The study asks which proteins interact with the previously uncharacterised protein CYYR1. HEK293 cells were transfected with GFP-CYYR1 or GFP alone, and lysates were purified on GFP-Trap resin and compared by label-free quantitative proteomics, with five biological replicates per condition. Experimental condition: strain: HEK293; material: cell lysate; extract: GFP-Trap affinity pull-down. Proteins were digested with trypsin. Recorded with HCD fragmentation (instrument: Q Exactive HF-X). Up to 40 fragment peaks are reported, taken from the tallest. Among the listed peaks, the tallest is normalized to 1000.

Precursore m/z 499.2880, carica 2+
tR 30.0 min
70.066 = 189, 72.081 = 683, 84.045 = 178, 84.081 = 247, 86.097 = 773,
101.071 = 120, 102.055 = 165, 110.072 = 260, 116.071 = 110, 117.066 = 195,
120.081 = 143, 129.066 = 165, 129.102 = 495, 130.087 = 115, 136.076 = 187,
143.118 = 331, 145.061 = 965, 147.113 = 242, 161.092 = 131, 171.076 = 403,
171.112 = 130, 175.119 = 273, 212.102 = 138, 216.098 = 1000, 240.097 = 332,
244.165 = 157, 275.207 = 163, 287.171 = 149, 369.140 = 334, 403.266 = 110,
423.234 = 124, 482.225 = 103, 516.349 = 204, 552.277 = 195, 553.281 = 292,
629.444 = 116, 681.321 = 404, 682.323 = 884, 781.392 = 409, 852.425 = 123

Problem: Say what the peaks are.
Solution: 84.045 = a1, 84.081 = imm. K-NH3, 86.097 = imm. L/I, 101.071 = imm. Q, 102.055 = imm. E, 129.102 = y1-H2O, 130.087 = y1-NH3, 147.113 = y1, 212.102 = a2, 240.097 = b2, 275.207 = y2, 369.140 = b3, 403.266 = y3, 482.225 = b4, 516.349 = y4

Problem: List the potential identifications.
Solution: [-17.0265]-QQELIQKK
Assignment confidence: very strong
Another precursor seems to contribute: SGAVEETFR (2+, m/z 498.24): 145.061 = b2, 175.119 = y1, 216.098 = b3, 423.234 = y3, 552.277 = y4, 681.321 = y5